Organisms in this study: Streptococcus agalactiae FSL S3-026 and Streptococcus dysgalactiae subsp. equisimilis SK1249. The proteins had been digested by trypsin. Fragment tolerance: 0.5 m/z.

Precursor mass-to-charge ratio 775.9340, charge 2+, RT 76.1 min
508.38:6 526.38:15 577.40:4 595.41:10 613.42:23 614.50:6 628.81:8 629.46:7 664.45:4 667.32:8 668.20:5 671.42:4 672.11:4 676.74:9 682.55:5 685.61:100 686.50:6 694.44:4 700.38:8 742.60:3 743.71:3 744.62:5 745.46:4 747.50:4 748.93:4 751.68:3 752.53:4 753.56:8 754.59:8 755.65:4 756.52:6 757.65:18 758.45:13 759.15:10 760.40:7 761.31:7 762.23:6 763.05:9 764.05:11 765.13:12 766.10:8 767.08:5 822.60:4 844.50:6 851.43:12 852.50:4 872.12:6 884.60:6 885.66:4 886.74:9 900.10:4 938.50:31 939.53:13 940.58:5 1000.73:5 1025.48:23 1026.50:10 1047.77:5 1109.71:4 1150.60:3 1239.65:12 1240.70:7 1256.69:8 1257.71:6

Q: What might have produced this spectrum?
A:
- VVITLSSPSPQFIY | 90%

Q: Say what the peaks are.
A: 667.32 is y5 | 851.43 is y7 | 938.50 is y8 | 1025.48 is y9 | 1239.65 is y11 | 526.38 is b5 | 613.42 is b6 | 700.38 is b7 | 884.60 is b9 | 1109.71 is b11 | 1256.69 is b12 | 508.38 is b5-H2O | 595.41 is b6-H2O | 614.50 is b6 iso1 | 852.50 is y7 iso1 | 939.53 is y8 iso1 | 1026.50 is y9 iso1 | 1240.70 is y11 iso1 | 1257.71 is b12 iso1

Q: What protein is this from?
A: Oligopeptide ABC transporter, periplasmic oligopeptide-binding protein OppA (TC 3.A.1.5.1) (oppA, A0AB38VKJ5, Streptococcus agalactiae), residues 171 to 184; it is shared, with other genes numbering 2.

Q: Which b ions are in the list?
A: b5, b6, b7, b9, b11 and b12.

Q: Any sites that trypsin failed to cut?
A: Zero.

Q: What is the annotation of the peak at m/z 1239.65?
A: The ion y11 accounts for m/z 1239.65: the last 11 residues (TLSSPSPQFIY), charge 1+.